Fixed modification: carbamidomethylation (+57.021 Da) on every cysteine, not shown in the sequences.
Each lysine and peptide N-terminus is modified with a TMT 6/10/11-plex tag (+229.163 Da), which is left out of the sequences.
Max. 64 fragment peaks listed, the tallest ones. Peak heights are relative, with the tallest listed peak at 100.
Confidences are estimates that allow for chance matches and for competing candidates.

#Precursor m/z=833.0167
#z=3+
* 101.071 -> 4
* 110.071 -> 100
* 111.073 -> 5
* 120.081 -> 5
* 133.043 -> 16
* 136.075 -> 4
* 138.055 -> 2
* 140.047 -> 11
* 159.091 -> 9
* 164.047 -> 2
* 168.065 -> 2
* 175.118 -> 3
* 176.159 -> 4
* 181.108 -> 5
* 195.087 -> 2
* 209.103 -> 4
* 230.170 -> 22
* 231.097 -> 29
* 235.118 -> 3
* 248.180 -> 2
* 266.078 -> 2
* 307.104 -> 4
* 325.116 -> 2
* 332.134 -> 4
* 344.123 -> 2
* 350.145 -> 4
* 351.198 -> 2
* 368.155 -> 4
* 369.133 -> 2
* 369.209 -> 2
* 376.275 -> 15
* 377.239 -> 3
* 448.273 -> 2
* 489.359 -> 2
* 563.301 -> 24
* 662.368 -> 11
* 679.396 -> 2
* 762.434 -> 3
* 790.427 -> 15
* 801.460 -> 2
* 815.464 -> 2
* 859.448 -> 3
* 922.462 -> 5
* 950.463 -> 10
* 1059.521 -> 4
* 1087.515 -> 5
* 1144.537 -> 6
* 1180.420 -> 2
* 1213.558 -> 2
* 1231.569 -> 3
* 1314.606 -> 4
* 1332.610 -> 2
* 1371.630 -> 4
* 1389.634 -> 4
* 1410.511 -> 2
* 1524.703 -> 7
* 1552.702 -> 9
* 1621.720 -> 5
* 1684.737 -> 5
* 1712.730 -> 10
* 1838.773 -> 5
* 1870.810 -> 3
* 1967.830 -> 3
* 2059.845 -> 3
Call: FADVQCHGSTGYCWCAHPD
Conf.: 0.99
Theoretical neutral mass: 2496.0248 Da | Matched intensity: 79% | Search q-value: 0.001 | Protein match: Thyroglobulin type-1 domain-containing protein (NEMVEDRAFT_v1g113598, A7SCV6) | Location: 86-104 | Species: Nematostella vectensis | Termini: one end was not made by the enzyme
Marked peaks: 231.097 y2+ +PD; 368.155 y3+ +H; 1410.511 y12+; 377.239 b1+ +F; 448.273 b2+ +A; 563.301 b3+ +D; 662.368 b4+ +V; 790.427 b5+ +Q; 950.463 b6+ +C; 1087.515 b7+ +H; 1144.537 b8+ +G; 1231.569 b9+ +S; 1332.610 b10+ +T; 1389.634 b11+ +G; 1552.702 b12+ +Y; 1712.730 b13+ +C; 350.145 y3-H2O+; 1213.558 b9-H2O+; 1314.606 b10-H2O+; 1371.630 b11-H2O+; 762.434 a5+; 922.462 a6+; 1059.521 a7+; 1524.703 a12+; 1684.737 a13+; 181.108 AH-CO internal; 195.087 HG internal; 209.103 AH internal; 235.118 HP internal; 369.133 CAH internal; 101.071 immonium Q; 110.071 immonium H; 120.081 immonium F; 133.043 immonium C(cam); 136.075 immonium Y; 159.091 immonium W; 230.170 intact tag; 111.073 immonium H isotope

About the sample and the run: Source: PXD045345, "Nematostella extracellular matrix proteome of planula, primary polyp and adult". The sample was sourced from Nematostella vectensis. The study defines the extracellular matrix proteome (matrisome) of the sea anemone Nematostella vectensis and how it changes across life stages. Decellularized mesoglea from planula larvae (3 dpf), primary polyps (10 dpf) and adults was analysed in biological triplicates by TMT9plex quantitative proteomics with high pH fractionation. The sample was digested using trypsin. Mass spectrometer used: Q Exactive.